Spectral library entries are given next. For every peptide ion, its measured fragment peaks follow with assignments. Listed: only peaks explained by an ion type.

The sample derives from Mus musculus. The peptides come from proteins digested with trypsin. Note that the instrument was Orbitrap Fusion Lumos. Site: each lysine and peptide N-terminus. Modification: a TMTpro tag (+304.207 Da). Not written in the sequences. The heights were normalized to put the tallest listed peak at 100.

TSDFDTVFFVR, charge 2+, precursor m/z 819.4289
120.08=11% <imm. F>
175.12=21% <y1>
247.14=5% <internal VF>
257.16=8% <y2-NH3>
305.21=6% <intact tag>
404.23=7% <y3-NH3>
406.26=7% <b1>
421.26=7% <y3>
493.29=5% <b2>
608.32=22% <b3>
667.39=6% <y5>
768.44=68% <y6>
953.45=9% <b6-H2O>
971.47=12% <b6>
1030.54=100% <y8>
1127.55=6% <y9-H2O>
1145.56=11% <y9>
1217.61=10% <b8>
1232.60=7% <y10>
Match probability: 99%